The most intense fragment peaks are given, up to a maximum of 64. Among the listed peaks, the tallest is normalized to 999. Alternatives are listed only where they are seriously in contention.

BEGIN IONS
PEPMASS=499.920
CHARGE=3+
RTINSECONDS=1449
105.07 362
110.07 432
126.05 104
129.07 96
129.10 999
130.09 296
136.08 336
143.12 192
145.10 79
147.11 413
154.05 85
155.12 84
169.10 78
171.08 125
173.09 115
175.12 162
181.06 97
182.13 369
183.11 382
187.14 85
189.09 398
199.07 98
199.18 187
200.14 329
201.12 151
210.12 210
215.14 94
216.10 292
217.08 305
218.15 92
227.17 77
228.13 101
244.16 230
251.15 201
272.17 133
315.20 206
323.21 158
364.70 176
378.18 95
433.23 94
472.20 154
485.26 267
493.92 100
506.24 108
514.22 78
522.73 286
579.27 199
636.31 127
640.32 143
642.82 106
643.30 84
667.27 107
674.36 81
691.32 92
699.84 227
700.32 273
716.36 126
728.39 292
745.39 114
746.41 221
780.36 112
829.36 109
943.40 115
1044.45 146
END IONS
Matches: {"QVILTNEGHQC[Carbamidomethyl]AK": "almost certain, 99%"}
Modifications: carbamidomethylation on C11
Chemical formula: C62H104N20O21S
Bond coverage: 11 of 12
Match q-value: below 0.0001
Protein match: V-type proton ATPase subunit H (ATP6V1H, A0A671V9R1)
Position in protein: 59-71
Protein's organism: Sparus aurata
Precursor neutral mass: 1496.738 Da
Residues the ladder does not order: Q1-V2
Explained peaks: {"y1 +K": 147.11, "y2 +A": 218.15, "y3 +C[Carbamidomethyl]": 378.18, "y4 +Q": 506.24, "y5 +H": 643.30, "y6 +G": 700.32, "y7 +E": 829.36, "y8 +N": 943.40, "y8++": 472.20, "y9 +T": 1044.45, "y9++": 522.73, "y10++ +L": 579.27, "b2 +QV": 228.13, "y1-H2O": 129.10, "y1-NH3": 130.09, "y2-NH3": 201.12, "y9-NH3++": 514.22, "b2-H2O": 210.12, "b3-H2O": 323.21, "a2": 200.14, "precursor-H2O+++": 493.92, "H immonium": 110.07}

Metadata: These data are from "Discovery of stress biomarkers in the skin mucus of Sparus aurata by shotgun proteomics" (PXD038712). Derived from Sparus aurata. Recorded for this sample: material: skin mucus; treatment: hypoxia. Enzyme: trypsin. Instrument: Q Exactive.